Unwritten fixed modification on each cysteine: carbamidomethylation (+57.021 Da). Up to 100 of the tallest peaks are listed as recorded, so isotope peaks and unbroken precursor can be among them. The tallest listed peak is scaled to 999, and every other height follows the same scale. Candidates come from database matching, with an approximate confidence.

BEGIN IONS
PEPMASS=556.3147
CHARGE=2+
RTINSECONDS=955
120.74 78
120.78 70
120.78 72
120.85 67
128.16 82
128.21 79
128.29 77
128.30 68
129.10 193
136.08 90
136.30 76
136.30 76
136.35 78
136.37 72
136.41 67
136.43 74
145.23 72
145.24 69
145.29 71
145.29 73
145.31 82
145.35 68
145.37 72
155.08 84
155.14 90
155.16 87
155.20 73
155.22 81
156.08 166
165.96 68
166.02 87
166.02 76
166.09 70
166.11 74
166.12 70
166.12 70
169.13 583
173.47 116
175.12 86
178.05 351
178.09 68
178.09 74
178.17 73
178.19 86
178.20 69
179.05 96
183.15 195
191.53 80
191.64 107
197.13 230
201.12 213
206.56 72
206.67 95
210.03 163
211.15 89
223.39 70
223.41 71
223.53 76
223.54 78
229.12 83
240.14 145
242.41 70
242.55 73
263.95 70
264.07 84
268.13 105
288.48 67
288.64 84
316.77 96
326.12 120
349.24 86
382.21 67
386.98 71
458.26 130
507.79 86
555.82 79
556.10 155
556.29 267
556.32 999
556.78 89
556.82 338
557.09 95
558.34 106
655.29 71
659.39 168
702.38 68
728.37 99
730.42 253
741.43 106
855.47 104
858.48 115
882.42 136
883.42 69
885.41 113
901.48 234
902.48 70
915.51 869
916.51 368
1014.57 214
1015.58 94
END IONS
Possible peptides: {"PVGGAATGTRPK": "confident, 99%"}
PTMs: none; Molecular formula: C47H82N16O15; Monoisotopic mass: 1110.6146 Da; Neutral mass: 1110.615 Da; Termini: one end was not made by the enzyme; Order not shown by the fragments: G4-A5, G8-K12
What each peak is: 556.32 (p++); 915.51 (y10+); 169.13 (a2+); 916.51 (y10+ M+1); 556.82 (p++ M+1); 730.42 (y7+); 197.13 (b2+); 1014.57 (y11+); 129.10 (y1-H2O+); 659.39 (y6+); 458.26 (y10++); 858.48 (y9+); 558.34 (y5+); 1015.58 (y11+ M+1); 507.79 (y11++); 382.21 (b5+)

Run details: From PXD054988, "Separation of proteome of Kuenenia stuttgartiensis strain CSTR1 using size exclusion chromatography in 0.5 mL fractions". The sample was taken from Candidatus Kuenenia stuttgartensis. Digest: trypsin. Acquisition: HCD on Orbitrap Fusion.